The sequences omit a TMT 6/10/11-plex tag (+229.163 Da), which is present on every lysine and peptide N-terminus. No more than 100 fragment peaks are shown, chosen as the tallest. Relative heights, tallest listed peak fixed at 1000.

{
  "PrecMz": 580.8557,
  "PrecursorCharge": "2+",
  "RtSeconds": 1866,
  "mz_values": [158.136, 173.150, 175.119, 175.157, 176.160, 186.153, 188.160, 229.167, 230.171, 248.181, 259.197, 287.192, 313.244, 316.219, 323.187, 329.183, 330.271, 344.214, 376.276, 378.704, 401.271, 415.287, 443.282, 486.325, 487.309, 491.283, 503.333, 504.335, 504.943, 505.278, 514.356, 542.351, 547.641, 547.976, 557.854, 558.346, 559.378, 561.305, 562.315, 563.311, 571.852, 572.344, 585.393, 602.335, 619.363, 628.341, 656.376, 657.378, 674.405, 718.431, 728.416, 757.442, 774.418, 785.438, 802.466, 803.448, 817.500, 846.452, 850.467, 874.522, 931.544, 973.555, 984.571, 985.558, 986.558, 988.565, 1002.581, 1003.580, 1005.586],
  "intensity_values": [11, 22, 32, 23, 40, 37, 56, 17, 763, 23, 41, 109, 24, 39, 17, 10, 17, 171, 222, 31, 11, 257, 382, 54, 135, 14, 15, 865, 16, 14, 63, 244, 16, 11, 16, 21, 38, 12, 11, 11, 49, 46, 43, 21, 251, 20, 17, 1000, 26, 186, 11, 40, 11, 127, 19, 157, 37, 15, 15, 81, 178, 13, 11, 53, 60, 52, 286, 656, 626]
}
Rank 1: GGVVDQK [99%]
Modifications: only the fixed ones; Theoretical neutral mass: 1159.6967 Da; Mass error: +0.2 ppm; Share of listed intensity explained: 65%; Cleavages seen: 6 of 6; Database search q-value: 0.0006
Marked peaks: 230.171 [whole tag], 259.197 [a1], 287.192 [b1], 316.219 [a2], 344.214 [b2], 376.276 [y1], 415.287 [a3], 443.282 [b3], 486.325 [y2-H2O], 487.309 [y2-NH3], 504.335 [y2], 514.356 [a4], 542.351 [b4], 571.852 [precursor-H2O^2], 572.344 [precursor-NH3^2], 602.335 [y3-NH3], 619.363 [y3], 657.378 [b5], 718.431 [y4], 757.442 [a6], 785.438 [b6], 817.500 [y5], 874.522 [y6]

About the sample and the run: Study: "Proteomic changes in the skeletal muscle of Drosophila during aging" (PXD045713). Source organism: Drosophila melanogaster. Sample details: run type: fraction series; strain: w1118; material: thorax (skeletal muscle), male; mixed conditions: age 1 week and 8 weeks; fraction: 14. Protein digestion was performed with trypsin. Spectra were recorded on Orbitrap Fusion using HCD fragmentation.